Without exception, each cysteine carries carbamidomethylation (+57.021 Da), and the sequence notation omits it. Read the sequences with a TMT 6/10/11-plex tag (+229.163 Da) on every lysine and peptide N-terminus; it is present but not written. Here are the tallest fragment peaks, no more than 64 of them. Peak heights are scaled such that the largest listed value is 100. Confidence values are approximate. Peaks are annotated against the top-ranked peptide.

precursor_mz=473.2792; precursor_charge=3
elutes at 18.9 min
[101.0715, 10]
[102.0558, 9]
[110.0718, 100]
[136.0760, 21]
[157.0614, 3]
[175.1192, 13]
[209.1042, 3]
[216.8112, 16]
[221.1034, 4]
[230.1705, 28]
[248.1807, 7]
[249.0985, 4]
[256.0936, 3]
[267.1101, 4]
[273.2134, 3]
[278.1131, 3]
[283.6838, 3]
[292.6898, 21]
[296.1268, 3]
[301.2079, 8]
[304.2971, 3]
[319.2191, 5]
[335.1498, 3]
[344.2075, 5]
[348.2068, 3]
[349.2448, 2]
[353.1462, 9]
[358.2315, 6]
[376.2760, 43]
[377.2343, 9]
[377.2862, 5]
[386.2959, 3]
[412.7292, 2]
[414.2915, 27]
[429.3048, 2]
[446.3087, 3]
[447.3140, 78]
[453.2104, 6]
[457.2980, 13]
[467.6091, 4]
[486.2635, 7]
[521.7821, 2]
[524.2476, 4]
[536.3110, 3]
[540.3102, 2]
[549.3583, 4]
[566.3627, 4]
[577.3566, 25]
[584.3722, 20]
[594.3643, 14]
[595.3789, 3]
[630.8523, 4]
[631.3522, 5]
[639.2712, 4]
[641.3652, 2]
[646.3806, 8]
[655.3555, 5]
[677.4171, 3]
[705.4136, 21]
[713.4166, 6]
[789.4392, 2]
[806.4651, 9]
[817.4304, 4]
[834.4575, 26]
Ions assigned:
m/z 110.0718: immonium H
m/z 447.3140: y2
m/z 376.2760: y1
m/z 230.1705: whole tag
m/z 414.2915: b2
m/z 834.4575: b5
m/z 577.3566: b3
m/z 136.0760: immonium Y
m/z 292.6898: y3^2
m/z 705.4136: b4
m/z 584.3722: y3
m/z 101.0715: immonium Q
m/z 102.0558: immonium E
m/z 806.4651: a5
m/z 301.2079: b1
m/z 486.2635: b6^2
m/z 713.4166: y4
m/z 566.3627: y3-H2O
m/z 549.3583: a3
m/z 249.0985: internal EH-H2O
m/z 267.1101: internal EH
m/z 817.4304: b5-NH3
m/z 209.1042: internal HA
m/z 677.4171: a4
m/z 386.2959: a2
m/z 348.2068: y4-H2O^2
m/z 273.2134: a1
m/z 412.7292: y5-NH3^2
m/z 521.7821: b7^2
m/z 429.3048: y2-H2O
ID: ALYQEHAK (almost certain)
Monoisotopic mass: 1416.8131 Da; Precursor mass error: +1.9 ppm; Intensity explained: 73%; Backbone bonds with an ion: 7 of 7; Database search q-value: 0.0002; Species: Rattus norvegicus; Order not shown by the fragments: none

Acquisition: The sample derives from Rattus norvegicus. The proteins underwent trypsin digestion. Instrument: Q Exactive HF (fragmentation by HCD).